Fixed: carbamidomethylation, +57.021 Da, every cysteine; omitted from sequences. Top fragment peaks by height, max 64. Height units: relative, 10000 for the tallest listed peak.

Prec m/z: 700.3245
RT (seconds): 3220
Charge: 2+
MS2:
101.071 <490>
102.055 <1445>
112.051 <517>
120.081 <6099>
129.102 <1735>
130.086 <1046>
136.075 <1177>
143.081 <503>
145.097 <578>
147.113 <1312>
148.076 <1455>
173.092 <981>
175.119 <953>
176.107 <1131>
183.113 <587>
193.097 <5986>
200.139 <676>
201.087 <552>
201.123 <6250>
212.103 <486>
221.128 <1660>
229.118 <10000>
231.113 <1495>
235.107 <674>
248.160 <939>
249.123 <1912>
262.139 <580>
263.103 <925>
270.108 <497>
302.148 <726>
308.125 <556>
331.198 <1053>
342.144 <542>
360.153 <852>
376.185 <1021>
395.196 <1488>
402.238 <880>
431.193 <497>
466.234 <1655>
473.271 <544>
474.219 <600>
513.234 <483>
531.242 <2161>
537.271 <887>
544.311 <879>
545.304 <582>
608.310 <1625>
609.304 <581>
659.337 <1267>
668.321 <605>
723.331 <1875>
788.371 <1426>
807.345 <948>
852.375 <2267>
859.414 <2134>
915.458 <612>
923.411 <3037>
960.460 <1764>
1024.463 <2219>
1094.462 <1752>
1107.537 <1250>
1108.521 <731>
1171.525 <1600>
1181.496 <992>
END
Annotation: 147.113 is y1, 248.160 is y2, 395.196 is y3, 466.234 is y4, 537.271 is y5, 608.310 is y6, 723.331 is y7, 852.375 is y8, 923.411 is y9, 1024.463 is y10, 1171.525 is y11, 229.118 is b2, 376.185 is b3, 129.102 is y1-H2O, 130.086 is y1-NH3, 331.198 is y3-CH4SO, 473.271 is y5-CH4SO, 544.311 is y6-CH4SO, 659.337 is y7-CH4SO, 859.414 is y9-CH4SO, 960.460 is y10-CH4SO, 1107.537 is y11-CH4SO, 201.123 is a2, 668.321 is p-CH4SO++, 143.081 is internal AA, 145.097 is internal TA-CO, 173.092 is internal TA, 201.087 is internal AE, 221.128 is internal FT-CO, 231.113 is internal FT-H2O, 249.123 is internal FT, 102.055 is E immonium, 120.081 is F immonium
Top hit: VEFTAEDAAAM[+15.9949]TK
Certainty: 99%
Other possibilities: none in contention
Elemental formula: C59H94N14O23S
Explained intensity: 67%
Cleavages seen: 11 of 12
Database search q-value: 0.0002
Protein: Malate dehydrogenase (D9Q98_005770, A0A9D4YWQ9)
Location: 245-257
Measured neutral mass: 1398.634 Da

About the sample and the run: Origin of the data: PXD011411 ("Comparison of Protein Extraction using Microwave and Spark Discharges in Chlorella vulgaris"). The sample under study is from Chlorella vulgaris. Experimental condition: material: whole cells; treatment: spark discharge; extract: pellet; time: directly processed. The digesting enzyme was trypsin. Instrument and fragmentation method: Q Exactive, HCD.